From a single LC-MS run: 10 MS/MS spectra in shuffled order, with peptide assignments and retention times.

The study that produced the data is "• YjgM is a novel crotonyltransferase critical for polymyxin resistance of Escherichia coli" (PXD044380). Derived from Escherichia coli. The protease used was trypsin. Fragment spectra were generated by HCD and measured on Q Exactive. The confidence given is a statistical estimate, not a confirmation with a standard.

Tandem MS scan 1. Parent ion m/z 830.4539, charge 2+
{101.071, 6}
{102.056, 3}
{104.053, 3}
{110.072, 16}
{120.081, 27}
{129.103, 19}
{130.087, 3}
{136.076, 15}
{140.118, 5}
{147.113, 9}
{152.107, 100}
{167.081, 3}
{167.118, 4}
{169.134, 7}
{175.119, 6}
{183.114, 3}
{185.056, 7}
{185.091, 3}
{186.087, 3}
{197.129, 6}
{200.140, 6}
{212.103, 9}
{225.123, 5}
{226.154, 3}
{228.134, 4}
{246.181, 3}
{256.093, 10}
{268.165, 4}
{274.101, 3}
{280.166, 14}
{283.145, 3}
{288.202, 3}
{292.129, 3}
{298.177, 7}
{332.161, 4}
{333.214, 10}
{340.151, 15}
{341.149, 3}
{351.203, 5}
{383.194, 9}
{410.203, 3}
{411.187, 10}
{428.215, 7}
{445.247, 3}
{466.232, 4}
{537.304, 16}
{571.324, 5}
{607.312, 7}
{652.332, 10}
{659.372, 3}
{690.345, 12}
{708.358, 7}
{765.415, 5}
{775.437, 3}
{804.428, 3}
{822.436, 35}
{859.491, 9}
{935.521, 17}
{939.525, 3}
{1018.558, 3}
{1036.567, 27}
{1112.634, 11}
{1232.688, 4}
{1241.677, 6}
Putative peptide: QIDAK(cr)TLGLDGFSVK
ID confidence: firm
Ions assigned:
{101.071, 6} a(1)
{102.056, 3} ?
{104.053, 3} ?
{110.072, 16} ?
{120.081, 27} Imm-F
{129.103, 19} y(1)-18
{130.087, 3} y(1)-17
{136.076, 15} ?
{140.118, 5} ?
{147.113, 9} y(1)
{152.107, 100} ?
{167.081, 3} ?
{167.118, 4} ?
{169.134, 7} ?
{175.119, 6} ?
{183.114, 3} ?
{185.056, 7} ?
{185.091, 3} ?
{186.087, 3} ?
{197.129, 6} ?
{200.140, 6} ?
{212.103, 9} ?
{225.123, 5} b(2)-17
{226.154, 3} ?
{228.134, 4} ?
{246.181, 3} y(2)
{256.093, 10} ?
{268.165, 4} ?
{274.101, 3} ?
{280.166, 14} ?
{283.145, 3} ?
{288.202, 3} ?
{292.129, 3} internal-GFS
{298.177, 7} ?
{332.161, 4} ?
{333.214, 10} y(3)
{340.151, 15} b(3)-17
{341.149, 3} ?
{351.203, 5} ?
{383.194, 9} internal-DAK(cr)
{410.203, 3} b(4)-18
{411.187, 10} b(4)-17
{428.215, 7} b(4)
{445.247, 3} ?
{466.232, 4} ?
{537.304, 16} y(5)
{571.324, 5} ?
{607.312, 7} b(5)-17
{652.332, 10} y(6)
{659.372, 3} ?
{690.345, 12} ?
{708.358, 7} b(6)-17
{765.415, 5} y(7)
{775.437, 3} ?
{804.428, 3} y(8)-18
{822.436, 35} y(8)
{859.491, 9} ?
{935.521, 17} y(9)
{939.525, 3} ?
{1018.558, 3} y(10)-18
{1036.567, 27} y(10)
{1112.634, 11} ?
{1232.688, 4} y(11)
{1241.677, 6} ?
Retention time: 49.0 min

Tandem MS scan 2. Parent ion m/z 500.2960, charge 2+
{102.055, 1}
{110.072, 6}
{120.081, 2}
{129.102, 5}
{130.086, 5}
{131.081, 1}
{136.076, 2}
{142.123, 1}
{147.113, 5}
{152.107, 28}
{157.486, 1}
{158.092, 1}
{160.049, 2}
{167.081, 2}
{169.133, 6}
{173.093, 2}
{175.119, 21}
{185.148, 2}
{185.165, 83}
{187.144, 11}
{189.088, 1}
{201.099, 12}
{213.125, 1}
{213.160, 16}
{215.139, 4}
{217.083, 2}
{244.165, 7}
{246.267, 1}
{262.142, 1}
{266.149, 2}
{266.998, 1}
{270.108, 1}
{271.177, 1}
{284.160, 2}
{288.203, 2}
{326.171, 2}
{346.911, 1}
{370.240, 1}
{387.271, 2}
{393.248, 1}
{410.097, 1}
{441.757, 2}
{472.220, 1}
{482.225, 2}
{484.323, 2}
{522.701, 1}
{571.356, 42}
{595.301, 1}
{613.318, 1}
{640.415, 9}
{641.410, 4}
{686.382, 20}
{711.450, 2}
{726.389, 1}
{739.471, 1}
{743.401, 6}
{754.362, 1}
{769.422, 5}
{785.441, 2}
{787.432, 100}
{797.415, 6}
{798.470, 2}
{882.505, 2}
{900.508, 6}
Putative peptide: VITDSK(cr)IR
ID confidence: firm
Ions assigned:
{102.055, 1} ?
{110.072, 6} ?
{120.081, 2} ?
{129.102, 5} ?
{130.086, 5} ?
{131.081, 1} ?
{136.076, 2} ?
{142.123, 1} ?
{147.113, 5} ?
{152.107, 28} ?
{157.486, 1} ?
{158.092, 1} y(1)-17
{160.049, 2} ?
{167.081, 2} ?
{169.133, 6} ?
{173.093, 2} ?
{175.119, 21} y(1)
{185.148, 2} ?
{185.165, 83} a(2)
{187.144, 11} internal-IT-28
{189.088, 1} internal-TD-28
{201.099, 12} ?
{213.125, 1} ?
{213.160, 16} b(2)
{215.139, 4} internal-IT
{217.083, 2} internal-TD
{244.165, 7} ?
{246.267, 1} ?
{262.142, 1} ?
{266.149, 2} internal-SK(cr)-18
{266.998, 1} ?
{270.108, 1} ?
{271.177, 1} y(2)-17
{284.160, 2} internal-SK(cr)
{288.203, 2} y(2)
{326.171, 2} ?
{346.911, 1} ?
{370.240, 1} ?
{387.271, 2} ?
{393.248, 1} ?
{410.097, 1} ?
{441.757, 2} y(7)-18(2+)
{472.220, 1} ?
{482.225, 2} ?
{484.323, 2} y(3)
{522.701, 1} ?
{571.356, 42} y(4)
{595.301, 1} ?
{613.318, 1} ?
{640.415, 9} ?
{641.410, 4} ?
{686.382, 20} y(5)
{711.450, 2} ?
{726.389, 1} ?
{739.471, 1} ?
{743.401, 6} ?
{754.362, 1} ?
{769.422, 5} y(6)-18
{785.441, 2} ?
{787.432, 100} y(6)
{797.415, 6} ?
{798.470, 2} ?
{882.505, 2} y(7)-18
{900.508, 6} y(7)
Retention time: 10.8 min

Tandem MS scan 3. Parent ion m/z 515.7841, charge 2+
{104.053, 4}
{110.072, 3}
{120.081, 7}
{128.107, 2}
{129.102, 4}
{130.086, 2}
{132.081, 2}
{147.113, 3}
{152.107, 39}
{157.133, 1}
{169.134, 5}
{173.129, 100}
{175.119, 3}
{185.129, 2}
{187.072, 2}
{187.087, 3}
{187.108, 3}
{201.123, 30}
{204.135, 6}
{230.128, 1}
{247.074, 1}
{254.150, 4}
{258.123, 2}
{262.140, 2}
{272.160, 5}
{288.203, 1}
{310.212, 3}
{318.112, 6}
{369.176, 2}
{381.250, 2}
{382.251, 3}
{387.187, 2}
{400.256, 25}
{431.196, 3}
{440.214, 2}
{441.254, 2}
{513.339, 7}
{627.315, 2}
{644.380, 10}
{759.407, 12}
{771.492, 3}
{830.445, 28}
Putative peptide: SLADMIK(cr)GK
ID confidence: firm
Ions assigned:
{104.053, 4} Imm-M
{110.072, 3} ?
{120.081, 7} ?
{128.107, 2} ?
{129.102, 4} y(1)-18
{130.086, 2} y(1)-17
{132.081, 2} ?
{147.113, 3} y(1)
{152.107, 39} ?
{157.133, 1} internal-LA-28
{169.134, 5} ?
{173.129, 100} a(2)
{175.119, 3} ?
{185.129, 2} internal-LA
{187.072, 2} internal-AD
{187.087, 3} ?
{187.108, 3} y(2)-17
{201.123, 30} b(2)
{204.135, 6} y(2)
{230.128, 1} ?
{247.074, 1} internal-DM
{254.150, 4} b(3)-18
{258.123, 2} ?
{262.140, 2} ?
{272.160, 5} b(3)
{288.203, 1} ?
{310.212, 3} internal-IK(cr)
{318.112, 6} internal-ADM
{369.176, 2} b(4)-18
{381.250, 2} ?
{382.251, 3} ?
{387.187, 2} b(4)
{400.256, 25} y(3)
{431.196, 3} internal-LADM
{440.214, 2} ?
{441.254, 2} internal-MIK(cr)
{513.339, 7} y(4)
{627.315, 2} ?
{644.380, 10} y(5)
{759.407, 12} y(6)
{771.492, 3} ?
{830.445, 28} y(7)
Retention time: 28.0 min

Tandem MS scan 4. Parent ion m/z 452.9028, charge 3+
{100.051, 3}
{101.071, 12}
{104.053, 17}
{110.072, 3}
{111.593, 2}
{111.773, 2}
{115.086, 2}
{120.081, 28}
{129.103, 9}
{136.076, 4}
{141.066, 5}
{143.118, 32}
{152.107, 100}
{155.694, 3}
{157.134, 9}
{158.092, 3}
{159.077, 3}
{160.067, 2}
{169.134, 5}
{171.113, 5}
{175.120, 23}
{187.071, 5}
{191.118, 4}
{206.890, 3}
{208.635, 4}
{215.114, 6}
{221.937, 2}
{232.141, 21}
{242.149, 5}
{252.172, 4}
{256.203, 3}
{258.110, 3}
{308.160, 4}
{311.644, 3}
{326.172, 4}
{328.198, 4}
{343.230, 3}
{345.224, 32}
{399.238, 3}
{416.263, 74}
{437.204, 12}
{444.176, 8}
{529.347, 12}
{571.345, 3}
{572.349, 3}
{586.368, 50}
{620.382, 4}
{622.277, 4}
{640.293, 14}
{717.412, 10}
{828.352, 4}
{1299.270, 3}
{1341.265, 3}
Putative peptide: ADQEK(cr)MGLALGR
ID confidence: firm
Ions assigned:
{100.051, 3} ?
{101.071, 12} Imm-Q
{104.053, 17} Imm-M
{110.072, 3} ?
{111.593, 2} ?
{111.773, 2} ?
{115.086, 2} ?
{120.081, 28} ?
{129.103, 9} ?
{136.076, 4} ?
{141.066, 5} ?
{143.118, 32} internal-GL-28
{152.107, 100} ?
{155.694, 3} ?
{157.134, 9} ?
{158.092, 3} y(1)-17
{159.077, 3} a(2)
{160.067, 2} ?
{169.134, 5} ?
{171.113, 5} internal-GL
{175.120, 23} y(1)
{187.071, 5} b(2)
{191.118, 4} ?
{206.890, 3} ?
{208.635, 4} y(4)(2+)
{215.114, 6} y(2)-17
{221.937, 2} ?
{232.141, 21} y(2)
{242.149, 5} internal-GLA
{252.172, 4} ?
{256.203, 3} ?
{258.110, 3} internal-QE
{308.160, 4} internal-EK(cr)-18
{311.644, 3} b(5)-18(2+)
{326.172, 4} internal-EK(cr)
{328.198, 4} y(3)-17
{343.230, 3} ?
{345.224, 32} y(3)
{399.238, 3} y(4)-17
{416.263, 74} y(4)
{437.204, 12} ?
{444.176, 8} b(4)
{529.347, 12} y(5)
{571.345, 3} ?
{572.349, 3} ?
{586.368, 50} y(6)
{620.382, 4} ?
{622.277, 4} b(5)-18
{640.293, 14} b(5)
{717.412, 10} y(7)
{828.352, 4} b(7)
{1299.270, 3} ?
{1341.265, 3} ?
Retention time: 24.0 min

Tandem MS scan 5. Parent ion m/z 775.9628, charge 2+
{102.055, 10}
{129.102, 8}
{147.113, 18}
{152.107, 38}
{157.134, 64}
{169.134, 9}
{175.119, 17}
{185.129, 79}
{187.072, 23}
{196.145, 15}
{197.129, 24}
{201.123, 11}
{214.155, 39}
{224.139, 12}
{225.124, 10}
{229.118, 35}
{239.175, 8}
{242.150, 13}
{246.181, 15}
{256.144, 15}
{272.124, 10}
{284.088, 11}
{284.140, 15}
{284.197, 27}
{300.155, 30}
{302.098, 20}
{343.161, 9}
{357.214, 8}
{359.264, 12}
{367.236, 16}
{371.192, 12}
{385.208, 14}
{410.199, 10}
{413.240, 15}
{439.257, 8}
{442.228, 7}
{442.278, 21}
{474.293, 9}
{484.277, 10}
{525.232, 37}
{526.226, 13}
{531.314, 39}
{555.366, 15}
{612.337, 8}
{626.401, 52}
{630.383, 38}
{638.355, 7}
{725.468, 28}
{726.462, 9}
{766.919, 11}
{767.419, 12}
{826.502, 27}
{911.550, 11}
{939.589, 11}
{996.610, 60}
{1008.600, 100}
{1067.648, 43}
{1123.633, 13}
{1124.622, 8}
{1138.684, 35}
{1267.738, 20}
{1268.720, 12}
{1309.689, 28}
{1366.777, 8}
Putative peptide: AIVEAAGLK(cr)VGDIVK
ID confidence: firm
Ions assigned:
{102.055, 10} Imm-E
{129.102, 8} y(1)-18
{147.113, 18} y(1)
{152.107, 38} ?
{157.134, 64} a(2)
{169.134, 9} ?
{175.119, 17} ?
{185.129, 79} b(2)
{187.072, 23} ?
{196.145, 15} ?
{197.129, 24} ?
{201.123, 11} ?
{214.155, 39} ?
{224.139, 12} ?
{225.124, 10} ?
{229.118, 35} ?
{239.175, 8} ?
{242.150, 13} internal-AGL
{246.181, 15} y(2)
{256.144, 15} ?
{272.124, 10} internal-EAA
{284.088, 11} ?
{284.140, 15} ?
{284.197, 27} b(3)
{300.155, 30} internal-VEA
{302.098, 20} ?
{343.161, 9} ?
{357.214, 8} ?
{359.264, 12} y(3)
{367.236, 16} internal-GLK(cr)
{371.192, 12} internal-VEAA
{385.208, 14} internal-VGDI
{410.199, 10} ?
{413.240, 15} b(4)
{439.257, 8} ?
{442.228, 7} ?
{442.278, 21} ?
{474.293, 9} y(4)
{484.277, 10} b(5)
{525.232, 37} ?
{526.226, 13} ?
{531.314, 39} y(5)
{555.366, 15} ?
{612.337, 8} b(7)
{626.401, 52} ?
{630.383, 38} y(6)
{638.355, 7} ?
{725.468, 28} ?
{726.462, 9} ?
{766.919, 11} ?
{767.419, 12} ?
{826.502, 27} y(7)
{911.550, 11} ?
{939.589, 11} y(8)
{996.610, 60} y(9)
{1008.600, 100} ?
{1067.648, 43} y(10)
{1123.633, 13} ?
{1124.622, 8} ?
{1138.684, 35} y(11)
{1267.738, 20} y(12)
{1268.720, 12} ?
{1309.689, 28} ?
{1366.777, 8} ?
Retention time: 38.3 min

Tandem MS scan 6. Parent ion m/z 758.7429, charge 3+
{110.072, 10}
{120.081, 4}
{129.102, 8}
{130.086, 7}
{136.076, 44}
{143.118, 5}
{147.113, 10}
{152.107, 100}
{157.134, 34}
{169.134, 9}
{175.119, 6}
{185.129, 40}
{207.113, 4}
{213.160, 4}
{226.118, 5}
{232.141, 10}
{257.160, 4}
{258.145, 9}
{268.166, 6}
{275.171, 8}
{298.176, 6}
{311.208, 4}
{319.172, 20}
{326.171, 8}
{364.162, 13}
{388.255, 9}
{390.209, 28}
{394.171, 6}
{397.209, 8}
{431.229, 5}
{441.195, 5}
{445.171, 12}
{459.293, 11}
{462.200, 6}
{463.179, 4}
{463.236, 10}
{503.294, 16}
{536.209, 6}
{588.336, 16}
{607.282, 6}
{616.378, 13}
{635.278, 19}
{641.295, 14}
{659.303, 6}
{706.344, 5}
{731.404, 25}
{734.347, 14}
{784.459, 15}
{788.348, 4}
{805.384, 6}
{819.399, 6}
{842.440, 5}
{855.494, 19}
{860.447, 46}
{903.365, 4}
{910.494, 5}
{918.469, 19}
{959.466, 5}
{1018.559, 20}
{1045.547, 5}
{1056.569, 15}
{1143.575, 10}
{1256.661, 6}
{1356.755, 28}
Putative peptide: LAVGDPEHVPAGIYAK(cr)EALQK
ID confidence: firm
Ions assigned:
{110.072, 10} Imm-H
{120.081, 4} ?
{129.102, 8} y(1)-18
{130.086, 7} y(1)-17
{136.076, 44} Imm-Y
{143.118, 5} ?
{147.113, 10} y(1)
{152.107, 100} ?
{157.134, 34} a(2)
{169.134, 9} ?
{175.119, 6} ?
{185.129, 40} b(2)
{207.113, 4} ?
{213.160, 4} ?
{226.118, 5} internal-PAG
{232.141, 10} ?
{257.160, 4} y(2)-18
{258.145, 9} y(2)-17
{268.166, 6} internal-VPA
{275.171, 8} y(2)
{298.176, 6} ?
{311.208, 4} ?
{319.172, 20} ?
{326.171, 8} ?
{364.162, 13} internal-PEH
{388.255, 9} y(3)
{390.209, 28} ?
{394.171, 6} ?
{397.209, 8} internal-AK(cr)E
{431.229, 5} internal-YAK(cr)
{441.195, 5} ?
{445.171, 12} ?
{459.293, 11} y(4)
{462.200, 6} ?
{463.179, 4} ?
{463.236, 10} ?
{503.294, 16} ?
{536.209, 6} ?
{588.336, 16} y(5)
{607.282, 6} ?
{616.378, 13} ?
{635.278, 19} ?
{641.295, 14} ?
{659.303, 6} ?
{706.344, 5} ?
{731.404, 25} ?
{734.347, 14} ?
{784.459, 15} y(6)
{788.348, 4} ?
{805.384, 6} ?
{819.399, 6} b(8)
{842.440, 5} ?
{855.494, 19} y(7)
{860.447, 46} ?
{903.365, 4} ?
{910.494, 5} ?
{918.469, 19} b(9)
{959.466, 5} ?
{1018.559, 20} y(8)
{1045.547, 5} y(19)(2+)
{1056.569, 15} ?
{1143.575, 10} b(12)
{1256.661, 6} b(13)
{1356.755, 28} y(12)
Retention time: 34.7 min

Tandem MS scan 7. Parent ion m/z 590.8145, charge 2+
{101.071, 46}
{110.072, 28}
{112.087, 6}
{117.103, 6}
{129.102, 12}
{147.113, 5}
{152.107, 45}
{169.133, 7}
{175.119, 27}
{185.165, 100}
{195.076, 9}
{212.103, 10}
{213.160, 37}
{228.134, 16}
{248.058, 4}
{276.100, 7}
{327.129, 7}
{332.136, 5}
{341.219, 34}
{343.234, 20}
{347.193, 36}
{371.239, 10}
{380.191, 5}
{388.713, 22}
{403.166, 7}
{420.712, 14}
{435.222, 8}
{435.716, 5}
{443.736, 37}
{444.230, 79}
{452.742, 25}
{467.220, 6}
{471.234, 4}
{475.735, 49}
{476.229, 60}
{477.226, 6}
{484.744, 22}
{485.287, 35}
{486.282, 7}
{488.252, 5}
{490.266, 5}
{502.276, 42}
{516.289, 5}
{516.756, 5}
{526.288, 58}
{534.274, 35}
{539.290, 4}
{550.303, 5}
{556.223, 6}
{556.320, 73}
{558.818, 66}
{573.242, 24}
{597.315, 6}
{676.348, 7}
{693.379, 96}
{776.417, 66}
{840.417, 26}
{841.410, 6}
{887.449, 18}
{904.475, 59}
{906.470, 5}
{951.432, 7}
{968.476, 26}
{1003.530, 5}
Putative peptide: IVQM(ox)HANK(cr)R
ID confidence: firm
Ions assigned:
{101.071, 46} Imm-Q
{110.072, 28} Imm-H
{112.087, 6} Imm-R-17
{117.103, 6} ?
{129.102, 12} ?
{147.113, 5} ?
{152.107, 45} ?
{169.133, 7} ?
{175.119, 27} y(1)
{185.165, 100} a(2)
{195.076, 9} ?
{212.103, 10} ?
{213.160, 37} b(2)
{228.134, 16} internal-VQ
{248.058, 4} ?
{276.100, 7} internal-QM(ox)
{327.129, 7} ?
{332.136, 5} ?
{341.219, 34} b(3)
{343.234, 20} ?
{347.193, 36} y(5)(2+)
{371.239, 10} y(2)
{380.191, 5} ?
{388.713, 22} y(6)-64(2+)
{403.166, 7} ?
{420.712, 14} y(6)(2+)
{435.222, 8} ?
{435.716, 5} ?
{443.736, 37} ?
{444.230, 79} ?
{452.742, 25} y(7)-64(2+)
{467.220, 6} ?
{471.234, 4} ?
{475.735, 49} ?
{476.229, 60} y(7)-17(2+)
{477.226, 6} ?
{484.744, 22} y(7)(2+)
{485.287, 35} y(3)
{486.282, 7} ?
{488.252, 5} b(4)
{490.266, 5} ?
{502.276, 42} y(8)-64(2+)
{516.289, 5} ?
{516.756, 5} ?
{526.288, 58} ?
{534.274, 35} y(8)(2+)
{539.290, 4} y(4)-17
{550.303, 5} ?
{556.223, 6} ?
{556.320, 73} y(4)
{558.818, 66} p-64(2+)
{573.242, 24} ?
{597.315, 6} ?
{676.348, 7} y(5)-17
{693.379, 96} y(5)
{776.417, 66} y(6)-64
{840.417, 26} y(6)
{841.410, 6} ?
{887.449, 18} ?
{904.475, 59} y(7)-64
{906.470, 5} ?
{951.432, 7} ?
{968.476, 26} y(7)
{1003.530, 5} ?
Retention time: 3.4 min

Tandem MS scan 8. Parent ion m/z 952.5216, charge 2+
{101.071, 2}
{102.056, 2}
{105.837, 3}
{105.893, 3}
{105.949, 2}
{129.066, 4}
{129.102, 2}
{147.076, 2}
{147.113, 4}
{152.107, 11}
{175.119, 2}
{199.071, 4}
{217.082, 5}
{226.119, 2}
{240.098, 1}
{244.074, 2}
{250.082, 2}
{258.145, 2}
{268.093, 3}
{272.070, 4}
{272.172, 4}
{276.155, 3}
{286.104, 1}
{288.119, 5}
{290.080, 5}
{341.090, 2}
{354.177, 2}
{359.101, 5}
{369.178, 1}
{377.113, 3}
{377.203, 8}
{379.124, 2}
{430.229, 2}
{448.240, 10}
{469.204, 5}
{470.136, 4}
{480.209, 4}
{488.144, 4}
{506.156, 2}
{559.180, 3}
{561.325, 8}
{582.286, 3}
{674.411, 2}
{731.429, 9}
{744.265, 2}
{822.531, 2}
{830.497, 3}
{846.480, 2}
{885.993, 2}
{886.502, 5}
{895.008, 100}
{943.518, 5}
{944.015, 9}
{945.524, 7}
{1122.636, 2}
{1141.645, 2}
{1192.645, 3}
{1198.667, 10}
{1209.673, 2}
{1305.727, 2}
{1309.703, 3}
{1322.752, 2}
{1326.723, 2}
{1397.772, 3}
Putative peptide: DPQQIISGNEK(cr)VVRPR
ID confidence: firm
Ions assigned:
{101.071, 2} Imm-Q
{102.056, 2} Imm-E
{105.837, 3} ?
{105.893, 3} ?
{105.949, 2} ?
{129.066, 4} ?
{129.102, 2} ?
{147.076, 2} ?
{147.113, 4} ?
{152.107, 11} ?
{175.119, 2} y(1)
{199.071, 4} ?
{217.082, 5} ?
{226.119, 2} internal-PQ
{240.098, 1} ?
{244.074, 2} ?
{250.082, 2} ?
{258.145, 2} internal-ISG
{268.093, 3} ?
{272.070, 4} ?
{272.172, 4} y(2)
{276.155, 3} ?
{286.104, 1} ?
{288.119, 5} ?
{290.080, 5} ?
{341.090, 2} ?
{354.177, 2} internal-PQQ
{359.101, 5} ?
{369.178, 1} ?
{377.113, 3} ?
{377.203, 8} ?
{379.124, 2} ?
{430.229, 2} ?
{448.240, 10} ?
{469.204, 5} b(4)
{470.136, 4} ?
{480.209, 4} ?
{488.144, 4} ?
{506.156, 2} ?
{559.180, 3} ?
{561.325, 8} ?
{582.286, 3} b(5)
{674.411, 2} ?
{731.429, 9} ?
{744.265, 2} ?
{822.531, 2} y(6)
{830.497, 3} ?
{846.480, 2} y(14)(2+)
{885.993, 2} ?
{886.502, 5} y(15)-17(2+)
{895.008, 100} y(15)(2+)
{943.518, 5} p-18(2+)
{944.015, 9} p-17(2+)
{945.524, 7} ?
{1122.636, 2} y(9)
{1141.645, 2} ?
{1192.645, 3} y(10)-17
{1198.667, 10} ?
{1209.673, 2} y(10)
{1305.727, 2} y(11)-17
{1309.703, 3} ?
{1322.752, 2} y(11)
{1326.723, 2} ?
{1397.772, 3} ?
Retention time: 20.9 min

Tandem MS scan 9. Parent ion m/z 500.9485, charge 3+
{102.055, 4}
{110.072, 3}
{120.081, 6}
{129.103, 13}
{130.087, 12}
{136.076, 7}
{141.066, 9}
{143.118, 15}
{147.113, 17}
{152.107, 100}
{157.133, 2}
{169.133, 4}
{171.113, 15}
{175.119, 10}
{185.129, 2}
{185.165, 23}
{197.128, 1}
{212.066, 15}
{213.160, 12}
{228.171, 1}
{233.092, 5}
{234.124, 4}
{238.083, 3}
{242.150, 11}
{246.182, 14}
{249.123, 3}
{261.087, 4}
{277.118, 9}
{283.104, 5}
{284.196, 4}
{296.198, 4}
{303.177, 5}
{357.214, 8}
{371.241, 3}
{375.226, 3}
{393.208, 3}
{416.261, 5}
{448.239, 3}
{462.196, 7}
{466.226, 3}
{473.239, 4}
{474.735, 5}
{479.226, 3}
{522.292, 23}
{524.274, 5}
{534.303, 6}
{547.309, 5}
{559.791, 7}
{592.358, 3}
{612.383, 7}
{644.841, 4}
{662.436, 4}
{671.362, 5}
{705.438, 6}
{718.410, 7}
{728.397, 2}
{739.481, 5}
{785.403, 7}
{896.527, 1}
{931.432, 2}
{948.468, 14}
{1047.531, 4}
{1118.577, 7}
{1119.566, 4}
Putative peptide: VLAVAVYNHYK(cr)R
ID confidence: firm
Ions assigned:
{102.055, 4} ?
{110.072, 3} Imm-H
{120.081, 6} ?
{129.103, 13} ?
{130.087, 12} ?
{136.076, 7} Imm-Y
{141.066, 9} ?
{143.118, 15} ?
{147.113, 17} ?
{152.107, 100} ?
{157.133, 2} ?
{169.133, 4} ?
{171.113, 15} ?
{175.119, 10} y(1)
{185.129, 2} ?
{185.165, 23} a(2)
{197.128, 1} ?
{212.066, 15} ?
{213.160, 12} b(2)
{228.171, 1} ?
{233.092, 5} ?
{234.124, 4} ?
{238.083, 3} ?
{242.150, 11} internal-AVA
{246.182, 14} ?
{249.123, 3} ?
{261.087, 4} ?
{277.118, 9} ?
{283.104, 5} ?
{284.196, 4} b(3)
{296.198, 4} ?
{303.177, 5} ?
{357.214, 8} ?
{371.241, 3} y(2)
{375.226, 3} ?
{393.208, 3} y(5)(2+)
{416.261, 5} ?
{448.239, 3} ?
{462.196, 7} ?
{466.226, 3} y(6)-17(2+)
{473.239, 4} ?
{474.735, 5} y(6)(2+)
{479.226, 3} ?
{522.292, 23} ?
{524.274, 5} y(7)(2+)
{534.303, 6} y(3)
{547.309, 5} ?
{559.791, 7} y(8)(2+)
{592.358, 3} ?
{612.383, 7} ?
{644.841, 4} y(10)(2+)
{662.436, 4} ?
{671.362, 5} y(4)
{705.438, 6} ?
{718.410, 7} ?
{728.397, 2} ?
{739.481, 5} ?
{785.403, 7} y(5)
{896.527, 1} ?
{931.432, 2} y(6)-17
{948.468, 14} y(6)
{1047.531, 4} y(7)
{1118.577, 7} y(8)
{1119.566, 4} ?
Retention time: 22.3 min

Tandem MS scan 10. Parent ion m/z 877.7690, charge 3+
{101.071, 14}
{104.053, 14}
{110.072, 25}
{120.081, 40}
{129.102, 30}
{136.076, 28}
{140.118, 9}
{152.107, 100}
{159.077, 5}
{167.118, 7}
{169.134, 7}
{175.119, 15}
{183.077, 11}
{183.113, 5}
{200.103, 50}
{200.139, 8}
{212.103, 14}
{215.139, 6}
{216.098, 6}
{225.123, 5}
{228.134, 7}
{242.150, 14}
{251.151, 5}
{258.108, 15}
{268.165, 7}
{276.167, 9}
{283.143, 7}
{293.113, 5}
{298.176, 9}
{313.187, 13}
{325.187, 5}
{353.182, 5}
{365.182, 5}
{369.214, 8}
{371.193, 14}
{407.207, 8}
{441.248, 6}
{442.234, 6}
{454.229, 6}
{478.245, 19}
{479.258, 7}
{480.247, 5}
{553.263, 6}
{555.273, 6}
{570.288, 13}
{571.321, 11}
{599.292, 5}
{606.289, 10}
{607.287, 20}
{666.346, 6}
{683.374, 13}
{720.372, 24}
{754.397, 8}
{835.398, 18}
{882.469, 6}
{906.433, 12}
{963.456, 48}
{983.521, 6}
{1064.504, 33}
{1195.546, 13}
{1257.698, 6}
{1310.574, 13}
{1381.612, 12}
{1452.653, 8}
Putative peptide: AQLQEIAQTK(cr)AADMTGADIEAMTR
ID confidence: good
Ions assigned:
{101.071, 14} Imm-Q
{104.053, 14} Imm-M
{110.072, 25} ?
{120.081, 40} ?
{129.102, 30} ?
{136.076, 28} ?
{140.118, 9} ?
{152.107, 100} ?
{159.077, 5} internal-TG
{167.118, 7} ?
{169.134, 7} ?
{175.119, 15} y(1)
{183.077, 11} b(2)-17
{183.113, 5} ?
{200.103, 50} b(2)
{200.139, 8} ?
{212.103, 14} ?
{215.139, 6} ?
{216.098, 6} ?
{225.123, 5} ?
{228.134, 7} ?
{242.150, 14} internal-QL
{251.151, 5} ?
{258.108, 15} internal-QE
{268.165, 7} internal-K(cr)A
{276.167, 9} y(2)
{283.143, 7} ?
{293.113, 5} ?
{298.176, 9} internal-TK(cr)
{313.187, 13} b(3)
{325.187, 5} ?
{353.182, 5} internal-LQE-18
{365.182, 5} ?
{369.214, 8} internal-TK(cr)A
{371.193, 14} internal-LQE
{407.207, 8} y(3)
{441.248, 6} b(4)
{442.234, 6} internal-QEIA
{454.229, 6} internal-K(cr)AAD
{478.245, 19} y(4)
{479.258, 7} ?
{480.247, 5} ?
{553.263, 6} b(5)-17
{555.273, 6} ?
{570.288, 13} b(5)
{571.321, 11} ?
{599.292, 5} ?
{606.289, 10} ?
{607.287, 20} y(5)
{666.346, 6} b(6)-17
{683.374, 13} b(6)
{720.372, 24} y(6)
{754.397, 8} ?
{835.398, 18} y(7)
{882.469, 6} b(8)
{906.433, 12} y(8)
{963.456, 48} y(9)
{983.521, 6} b(9)
{1064.504, 33} y(10)
{1195.546, 13} y(11)
{1257.698, 6} ?
{1310.574, 13} y(12)
{1381.612, 12} y(13)
{1452.653, 8} y(14)
Retention time: 47.0 min